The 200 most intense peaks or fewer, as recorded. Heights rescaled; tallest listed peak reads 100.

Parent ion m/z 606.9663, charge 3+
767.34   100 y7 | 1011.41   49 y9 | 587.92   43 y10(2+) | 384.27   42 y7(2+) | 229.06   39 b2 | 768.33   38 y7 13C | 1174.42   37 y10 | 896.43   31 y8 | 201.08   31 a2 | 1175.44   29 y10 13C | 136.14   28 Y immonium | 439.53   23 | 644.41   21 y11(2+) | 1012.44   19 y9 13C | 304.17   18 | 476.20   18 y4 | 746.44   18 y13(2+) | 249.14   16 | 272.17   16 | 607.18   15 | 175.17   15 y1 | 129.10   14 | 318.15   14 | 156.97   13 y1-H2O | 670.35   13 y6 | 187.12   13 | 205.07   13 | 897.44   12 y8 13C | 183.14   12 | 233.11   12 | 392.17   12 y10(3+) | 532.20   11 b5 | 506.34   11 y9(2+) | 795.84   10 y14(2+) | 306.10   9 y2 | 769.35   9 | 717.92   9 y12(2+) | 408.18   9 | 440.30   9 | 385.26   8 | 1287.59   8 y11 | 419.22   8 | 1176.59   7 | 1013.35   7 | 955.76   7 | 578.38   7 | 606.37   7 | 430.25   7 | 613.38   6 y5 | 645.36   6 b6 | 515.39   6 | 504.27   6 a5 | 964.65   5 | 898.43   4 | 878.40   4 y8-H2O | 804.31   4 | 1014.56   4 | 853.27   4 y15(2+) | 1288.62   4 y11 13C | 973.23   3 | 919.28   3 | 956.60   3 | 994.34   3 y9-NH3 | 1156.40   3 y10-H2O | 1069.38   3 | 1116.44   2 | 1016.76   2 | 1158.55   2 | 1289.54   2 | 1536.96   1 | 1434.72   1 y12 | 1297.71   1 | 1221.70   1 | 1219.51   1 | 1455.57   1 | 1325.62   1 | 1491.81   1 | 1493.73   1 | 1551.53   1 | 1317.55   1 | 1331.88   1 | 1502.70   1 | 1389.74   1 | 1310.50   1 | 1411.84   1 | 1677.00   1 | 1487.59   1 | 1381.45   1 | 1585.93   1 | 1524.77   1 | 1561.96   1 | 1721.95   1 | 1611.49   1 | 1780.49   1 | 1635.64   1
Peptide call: LDVGFIYDEPGHAVMR
Confidence: 0.99
Other contenders: n/a
Mods: none
Molecular formula: C82H123N21O24S
Theoretical neutral mass: 1817.8771 Da
Explained intensity: 70%
Bond coverage: 14 of 15
Observed mass: 1817.877 Da
Order not shown by the fragments: A13-V14

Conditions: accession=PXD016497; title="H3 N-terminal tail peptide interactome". Sample origin: Xenopus laevis. Proteolysis: trypsin. Acquisition: HCD on Orbitrap Fusion. Fragment tolerance: 0.5 m/z.